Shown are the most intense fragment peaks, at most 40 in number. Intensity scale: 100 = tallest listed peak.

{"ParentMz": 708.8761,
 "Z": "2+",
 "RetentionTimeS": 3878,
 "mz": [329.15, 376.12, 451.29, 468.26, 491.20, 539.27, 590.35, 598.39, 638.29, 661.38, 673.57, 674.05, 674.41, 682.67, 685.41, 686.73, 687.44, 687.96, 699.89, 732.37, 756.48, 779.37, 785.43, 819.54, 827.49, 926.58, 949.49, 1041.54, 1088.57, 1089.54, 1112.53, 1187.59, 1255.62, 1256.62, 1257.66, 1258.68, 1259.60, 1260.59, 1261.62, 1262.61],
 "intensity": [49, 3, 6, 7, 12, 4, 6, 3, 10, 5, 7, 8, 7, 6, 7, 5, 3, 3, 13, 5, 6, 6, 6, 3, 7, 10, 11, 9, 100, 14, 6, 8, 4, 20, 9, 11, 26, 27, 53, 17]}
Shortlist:
  [+304.2071]-YAVFSTDGPR: 99%
Molecular formula: C58[13C]7H98N14[15N]2O19; Share of listed intensity explained: 42%; Bonds covered: 5 of 9; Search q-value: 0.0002; Protein's organism: Streptomyces formicae; Residues the ladder does not order: S5-D7, G8-R10
Labelled peaks: 329.15 [y3]; 779.37 [y7]; 949.49 [y9]; 468.26 [b1]; 539.27 [b2]; 638.29 [b3]; 785.43 [b4]; 1088.57 [b7]; 699.89 [precursor-18(2+)]; 1089.54 [b7+i]

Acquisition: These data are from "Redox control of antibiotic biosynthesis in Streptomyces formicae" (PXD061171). Species: Streptomyces formicae. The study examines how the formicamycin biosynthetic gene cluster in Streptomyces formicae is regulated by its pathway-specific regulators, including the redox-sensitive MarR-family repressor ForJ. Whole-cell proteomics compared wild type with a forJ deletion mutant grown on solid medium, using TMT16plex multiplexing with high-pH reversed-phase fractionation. Conditions of this sample: material: whole-cell biomass; medium: SFM agar; time: 5 days growth. The digest was prepared with trypsin. MS/MS on Orbitrap Eclipse, fragmentation by CID. Fragment tolerance: 0.5 m/z.